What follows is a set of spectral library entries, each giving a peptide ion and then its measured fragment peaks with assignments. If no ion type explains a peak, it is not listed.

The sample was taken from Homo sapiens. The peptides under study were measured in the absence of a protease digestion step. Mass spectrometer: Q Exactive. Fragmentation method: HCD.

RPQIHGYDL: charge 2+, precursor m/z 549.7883
132.102  0.156 <y1>
136.075  0.346 <imm Y>
193.097  0.122 <internal GY-CO>
195.087  0.055 <internal HG>
221.092  0.087 <internal GY>
229.118  0.036 <y2-H2O>
247.129  0.219 <y2>
254.161  0.052 <b2>
279.097  0.074 <internal YD>
316.685  0.399 <b5(2+)>
336.119  0.141 <internal GYD>
345.195  0.750 <b6(2+)>
382.219  0.056 <b3>
426.727  0.196 <b7(2+)>
467.308  0.198 <a4>
473.177  0.076 <internal HGYD>
475.731  0.046 <b8-NH3(2+)>
484.240  1.000 <b8(2+)>
495.303  0.266 <b4>
540.783  0.056 <precursor-H2O(2+)>
604.272  0.091 <y5>
604.367  0.080 <a5>
632.362  0.397 <b5>
689.384  0.232 <b6>
824.452  0.042 <a7>
852.450  0.054 <b7>
967.474  0.069 <b8>
ID confidence: confident

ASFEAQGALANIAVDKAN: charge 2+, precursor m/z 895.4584
200.103  0.092 <internal AQ>
235.108  0.138 <internal SF>
244.129  0.247 <internal DK>
249.122  0.108 <internal FE-CO>
277.118  0.470 <internal FE>
288.134  0.476 <b3-H2O>
299.171  0.130 <internal LAN>
306.145  0.133 <b3>
311.135  0.117 <internal EAQ-H2O>
315.166  0.135 <y3-NH3>
329.144  0.084 <internal EAQ>
332.192  0.292 <y3>
348.154  0.252 <internal FEA>
364.150  0.191 <internal SFE>
370.207  0.079 <internal QGAL>
407.193  0.196 <a4>
414.234  0.104 <internal AVDK>
417.176  0.184 <b4-H2O>
435.187  0.474 <b4>
447.219  0.646 <y4>
478.231  0.084 <a5>
488.212  0.154 <b5-H2O>
506.223  0.229 <b5>
546.287  0.439 <y5>
616.273  0.089 <b6-H2O>
617.324  0.661 <y6>
634.279  0.139 <b6>
691.303  0.090 <b7>
712.397  0.129 <y7-H2O>
730.410  0.143 <y7>
744.331  0.144 <b8-H2O>
762.340  0.254 <b8>
844.455  0.334 <y8>
857.413  0.128 <b9-H2O>
875.425  0.131 <b9>
915.489  0.646 <y9>
928.450  0.088 <b10-H2O>
946.459  0.108 <b10>
1028.574  0.446 <y10>
1099.605  0.292 <y11>
1139.604  0.187 <y12-NH3>
1156.630  1.000 <y12>
1173.595  0.185 <b12>
1267.665  0.315 <y13-NH3>
1284.694  0.391 <y13>
1338.707  0.091 <y14-NH3>
1355.728  0.483 <y14>
1484.761  0.103 <y15>
ID confidence: confident